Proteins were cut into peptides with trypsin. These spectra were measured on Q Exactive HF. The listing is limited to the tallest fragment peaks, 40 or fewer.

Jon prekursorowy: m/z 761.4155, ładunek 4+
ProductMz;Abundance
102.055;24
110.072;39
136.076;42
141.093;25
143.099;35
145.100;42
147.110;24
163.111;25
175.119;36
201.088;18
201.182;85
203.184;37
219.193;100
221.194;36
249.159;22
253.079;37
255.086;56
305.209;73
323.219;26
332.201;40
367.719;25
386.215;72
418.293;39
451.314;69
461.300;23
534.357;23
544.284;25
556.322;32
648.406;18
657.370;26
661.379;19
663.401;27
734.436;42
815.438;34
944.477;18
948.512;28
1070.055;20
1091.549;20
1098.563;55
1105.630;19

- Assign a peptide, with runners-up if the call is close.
  TK(itraq8)EALGGADSGLK(itraq8)DFESATGIPNR
How sure: 99%

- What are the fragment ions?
  102.055 is imm. E, 175.119 is y1, 332.201 is b3++, 367.719 is b4++, 386.215 is y3, 534.357 is b2, 556.322 is y5, 657.370 is y6, 663.401 is b3, 734.436 is b4, 815.438 is y8, 944.477 is y9, 948.512 is y15++, 1070.055 is y18++, 1091.549 is y10, 1098.563 is y19++

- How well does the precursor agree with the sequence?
  From the calculated m/z, 761.4134, an error of +2.8 ppm follows.

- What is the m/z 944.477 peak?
  What appears at m/z 944.477 is y9, namely the last 9 residues (ESATGIPNR), charge 1+.